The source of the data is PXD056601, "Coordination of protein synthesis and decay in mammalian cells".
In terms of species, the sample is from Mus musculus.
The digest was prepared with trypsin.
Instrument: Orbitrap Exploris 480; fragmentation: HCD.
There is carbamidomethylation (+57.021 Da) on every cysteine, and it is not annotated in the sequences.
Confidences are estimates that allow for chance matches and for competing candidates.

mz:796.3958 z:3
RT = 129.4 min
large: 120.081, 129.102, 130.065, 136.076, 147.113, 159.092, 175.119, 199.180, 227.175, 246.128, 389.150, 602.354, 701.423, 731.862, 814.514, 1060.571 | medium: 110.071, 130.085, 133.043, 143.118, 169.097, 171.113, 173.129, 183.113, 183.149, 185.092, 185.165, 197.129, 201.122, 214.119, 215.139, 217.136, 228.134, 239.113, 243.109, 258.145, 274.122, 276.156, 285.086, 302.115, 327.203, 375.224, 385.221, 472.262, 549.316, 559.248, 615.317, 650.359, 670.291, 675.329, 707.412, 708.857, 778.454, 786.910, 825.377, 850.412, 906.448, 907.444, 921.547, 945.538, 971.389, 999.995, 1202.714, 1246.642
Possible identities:
1. LLMNPTNDGGQWDMLVNIVEK [99%]
Mods: none; Calculated mass: 2386.1661 Da; Mass error: -0.2 ppm; Bonds covered: 11 of 20; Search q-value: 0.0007; Specificity: one end was not made by the enzyme; Residues whose order the peaks leave open: M3-N4, P5-Q11, N17-I18
Interpreted peaks: y1-H2O 129.102, y1-NH3 130.085, y1 147.113, imm. W 159.092, a2 199.180, b2 227.175, int. GGQ 243.109, y2-H2O 258.145, y2 276.156, int. LVN 327.203, y3 375.224, b4 472.262, y5 602.354, y10-NH3^2+ 615.317, y6 701.423, y7 814.514, y15-H2O^2+ 850.412, y8 945.538, y9 1060.571, y10 1246.642